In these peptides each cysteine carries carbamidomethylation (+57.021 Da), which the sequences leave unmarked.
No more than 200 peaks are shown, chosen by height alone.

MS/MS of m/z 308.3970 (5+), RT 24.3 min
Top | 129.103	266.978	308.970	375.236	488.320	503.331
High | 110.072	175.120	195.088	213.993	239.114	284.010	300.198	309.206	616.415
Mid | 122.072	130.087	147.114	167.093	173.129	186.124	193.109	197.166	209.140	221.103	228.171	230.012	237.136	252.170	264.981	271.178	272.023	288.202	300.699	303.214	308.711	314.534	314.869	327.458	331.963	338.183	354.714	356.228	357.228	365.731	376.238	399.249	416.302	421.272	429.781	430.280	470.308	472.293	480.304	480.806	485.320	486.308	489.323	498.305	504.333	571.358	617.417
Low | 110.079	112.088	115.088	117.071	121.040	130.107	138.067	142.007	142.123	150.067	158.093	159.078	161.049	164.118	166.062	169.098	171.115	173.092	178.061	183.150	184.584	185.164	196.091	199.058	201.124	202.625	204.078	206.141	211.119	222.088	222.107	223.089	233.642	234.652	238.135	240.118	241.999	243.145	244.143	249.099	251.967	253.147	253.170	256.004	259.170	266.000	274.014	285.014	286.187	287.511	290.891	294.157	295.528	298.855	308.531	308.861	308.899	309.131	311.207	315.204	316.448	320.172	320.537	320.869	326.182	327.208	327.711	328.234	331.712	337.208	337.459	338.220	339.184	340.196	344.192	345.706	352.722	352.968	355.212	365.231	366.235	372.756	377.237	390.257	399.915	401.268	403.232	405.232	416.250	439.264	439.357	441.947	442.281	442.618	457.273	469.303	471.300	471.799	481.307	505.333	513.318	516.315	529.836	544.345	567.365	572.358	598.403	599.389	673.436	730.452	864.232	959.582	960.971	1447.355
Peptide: LTHVKTGGKISLRK (prob. 99%)
Formula: C68H124N22O18 | Theoretical neutral mass: 1536.9464 Da | Explained intensity: 31% | Neutral mass: 1536.949 Da | Stretches of unproven order: L1-T2, H3-K5
Fragment matches: H immonium 110.07 | R-NH3 immonium 112.09 | y1-H2O 129.10 | y1-NH3 130.09 | y1-H2O 13C 130.11 | y1 147.11 | y5³⁺ 206.14 | int. GGK 243.15 | y4²⁺ 252.17 | y2-NH3 286.19 | y5-NH3²⁺ 300.20 | y5-NH3²⁺ 13C 300.70 | y2 303.21 | int. THV-H2O 320.17 | y9³⁺ 320.54 | y9³⁺ 13C 320.87 | int. THV 338.18 | int. THV 13C 339.18 | int. KTGG 344.19 | int. GGKI 356.23 | int. SLR 357.23 | int. HVK 365.23 | y6²⁺ 372.76 | y7²⁺ 401.27 | y3 416.30 | y8-NH3²⁺ 421.27 | y8²⁺ 429.78 | y8²⁺ 13C 430.28 | y12³⁺ 441.95 | y12³⁺ 13C 442.28 | y12³⁺ 13C2 442.62 | int. ISLR 470.31 | y9-H2O²⁺ 471.30 | y9-H2O²⁺ 13C 471.80 | y9²⁺ 480.30 | y9²⁺ 13C 480.81 | y9²⁺ 13C2 481.31 | y4-H2O 485.32 | y4-NH3 486.31 | y4 503.33 | y4 13C 504.33 | y4 13C2 505.33 | y5-H2O 598.40 | y5-NH3 599.39 | y5 616.42 | y5 13C 617.42

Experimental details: The sample was prepared from Homo sapiens. Proteins were subjected to digestion with trypsin. Precursor fragmentation: HCD.